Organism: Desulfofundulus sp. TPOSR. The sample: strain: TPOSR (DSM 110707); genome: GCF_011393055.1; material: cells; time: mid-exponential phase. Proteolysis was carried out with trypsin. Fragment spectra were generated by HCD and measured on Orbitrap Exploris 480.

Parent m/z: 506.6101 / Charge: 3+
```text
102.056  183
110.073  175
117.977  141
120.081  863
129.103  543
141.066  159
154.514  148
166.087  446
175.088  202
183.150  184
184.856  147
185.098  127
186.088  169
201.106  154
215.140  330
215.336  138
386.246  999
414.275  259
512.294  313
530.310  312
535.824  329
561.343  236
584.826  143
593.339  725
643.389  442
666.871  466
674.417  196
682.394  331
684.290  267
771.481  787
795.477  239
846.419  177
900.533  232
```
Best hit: GGAFDGIEKIIQNR - 0.99
Elemental formula: C66H108N20O21
Calculated mass: 1516.7998 Da
Error: +5.7 ppm
Matched intensity: 56%
Cleavages seen: 7 of 13
Measured neutral mass: 1516.808 Da
Peak annotations:
mz,ion
102.056,imm E
120.081,imm F
186.088,b3
386.246,y6^2
512.294,y4-H2O
530.310,y4
535.824,y9^2
584.826,y10-NH3^2
593.339,y10^2
643.389,y5
666.871,y11^2
771.481,y6
900.533,y7